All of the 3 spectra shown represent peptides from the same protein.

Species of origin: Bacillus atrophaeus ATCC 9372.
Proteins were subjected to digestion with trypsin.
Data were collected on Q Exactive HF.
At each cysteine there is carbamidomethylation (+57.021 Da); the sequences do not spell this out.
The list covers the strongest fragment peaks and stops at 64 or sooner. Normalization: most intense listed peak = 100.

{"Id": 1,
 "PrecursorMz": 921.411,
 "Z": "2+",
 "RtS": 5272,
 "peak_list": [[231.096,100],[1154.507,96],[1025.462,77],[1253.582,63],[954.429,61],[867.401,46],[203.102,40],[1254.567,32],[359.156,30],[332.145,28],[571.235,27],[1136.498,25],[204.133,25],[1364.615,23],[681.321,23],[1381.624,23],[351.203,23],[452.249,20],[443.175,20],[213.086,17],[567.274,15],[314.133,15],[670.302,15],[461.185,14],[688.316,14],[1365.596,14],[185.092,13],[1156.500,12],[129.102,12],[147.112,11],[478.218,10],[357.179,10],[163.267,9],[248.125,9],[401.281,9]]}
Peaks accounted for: y1 = 147.112 | y2 = 204.133 | y3 = 351.203 | y4 = 452.249 | y5 = 567.274 | y6 = 681.321 | y7 = 867.401 | y8 = 954.429 | y9 = 1025.462 | y10 = 1154.507 | y11 = 1253.582 | y12 = 1381.624 | b2 = 231.096 | b3 = 332.145 | b4 = 461.185 | b6 = 688.316 | y1-H2O = 129.102 | y10-H2O = 1136.498 | y12-NH3 = 1364.615 | b2-H2O = 213.086 | b3-H2O = 314.133 | b4-H2O = 443.175 | b5-H2O = 571.235 | b6-H2O = 670.302 | a2 = 203.102 | internal-EQV = 357.179 | internal-TEQ = 359.156
Best hit: TETEQVEASWNDTFGK 0.99

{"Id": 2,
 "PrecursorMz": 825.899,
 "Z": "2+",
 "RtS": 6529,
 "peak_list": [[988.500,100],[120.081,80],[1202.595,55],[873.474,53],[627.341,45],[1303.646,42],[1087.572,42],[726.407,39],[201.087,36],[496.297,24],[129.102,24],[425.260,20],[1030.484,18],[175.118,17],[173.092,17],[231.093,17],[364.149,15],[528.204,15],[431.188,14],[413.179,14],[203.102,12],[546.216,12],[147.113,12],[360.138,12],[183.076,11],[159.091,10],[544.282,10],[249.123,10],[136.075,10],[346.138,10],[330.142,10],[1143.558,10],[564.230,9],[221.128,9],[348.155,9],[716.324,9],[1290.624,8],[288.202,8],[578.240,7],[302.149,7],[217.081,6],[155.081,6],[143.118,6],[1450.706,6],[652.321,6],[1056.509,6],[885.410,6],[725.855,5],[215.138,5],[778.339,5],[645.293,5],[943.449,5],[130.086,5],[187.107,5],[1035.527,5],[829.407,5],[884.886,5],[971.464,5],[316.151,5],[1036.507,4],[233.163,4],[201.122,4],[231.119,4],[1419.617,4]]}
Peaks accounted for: y1 = 175.118 | y2 = 288.202 | y3 = 425.260 | y4 = 496.297 | y5 = 627.341 | y6 = 726.407 | y7 = 873.474 | y8 = 988.500 | y9 = 1087.572 | y9++ = 544.282 | y10 = 1202.595 | y11 = 1303.646 | y11++ = 652.321 | y12 = 1450.706 | y12++ = 725.855 | b2 = 201.087 | b3 = 348.155 | b5 = 564.230 | y8-NH3 = 971.464 | b2-H2O = 183.076 | b3-H2O = 330.142 | b4-H2O = 431.188 | b5-H2O = 546.216 | b6-H2O = 645.293 | a2 = 173.092 | internal-TD = 217.081 | internal-FT-CO = 221.128 | internal-FT = 249.123 | internal-TDV = 316.151 | internal-FTD-H2O = 346.138 | internal-FTD = 364.149 | imm(F) = 120.081
Best hit: EAFTDVDFVMAHIR 0.99
Looks chimeric with: TEEFLSNIGDFSYK [z=2] - y1 = 147.113 | b3 = 360.138 | y6 = 716.324 | y7 = 829.407 | y8 = 943.449 | y9 = 1030.484 | y10 = 1143.558

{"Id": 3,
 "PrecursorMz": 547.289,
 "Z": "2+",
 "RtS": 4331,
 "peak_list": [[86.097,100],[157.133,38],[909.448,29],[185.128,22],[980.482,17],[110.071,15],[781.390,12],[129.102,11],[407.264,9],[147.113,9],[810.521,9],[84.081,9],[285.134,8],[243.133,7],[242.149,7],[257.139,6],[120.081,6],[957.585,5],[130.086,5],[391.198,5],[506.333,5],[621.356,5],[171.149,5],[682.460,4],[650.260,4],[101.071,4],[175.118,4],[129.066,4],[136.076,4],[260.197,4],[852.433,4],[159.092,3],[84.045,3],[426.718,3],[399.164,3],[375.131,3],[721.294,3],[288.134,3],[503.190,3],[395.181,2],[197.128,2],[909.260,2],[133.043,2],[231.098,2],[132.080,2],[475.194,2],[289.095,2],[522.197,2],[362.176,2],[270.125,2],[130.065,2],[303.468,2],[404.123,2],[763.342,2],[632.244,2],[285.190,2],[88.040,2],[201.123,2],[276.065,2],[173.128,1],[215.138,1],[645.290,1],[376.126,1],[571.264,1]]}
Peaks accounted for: y1 = 147.113 | y2 = 260.197 | y3 = 407.264 | y4 = 506.333 | y5 = 621.356 | y6 = 781.390 | y6++ = 391.198 | y7 = 852.433 | y7++ = 426.718 | y8 = 909.448 | y9 = 980.482 | b2 = 185.128 | b3 = 242.149 | y1-H2O = 129.102 | y1-NH3 = 130.086 | a2 = 157.133 | internal-AG-CO = 101.071 | internal-AG = 129.066 | internal-CD = 276.065 | internal-GAC = 289.095 | internal-CDV = 375.131 | internal-GACD = 404.123 | internal-CDVF = 522.197 | imm(K-NH3) = 84.081 | imm(L/I) = 86.097 | imm(D) = 88.040 | imm(F) = 120.081 | imm(C(cam)) = 133.043
Best hit: IAGACDVFIK 0.99

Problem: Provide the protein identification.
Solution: 6-phospho-alpha-glucosidase (BATR1942_01695, A0ABN3Z6S0).

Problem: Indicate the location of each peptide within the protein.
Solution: IAGACDVFIK (50-59), EAFTDVDFVMAHIR (75-88), TETEQVEASWNDTFGK (234-249).

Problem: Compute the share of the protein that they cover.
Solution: That is 40 of 449 residues, so 9%.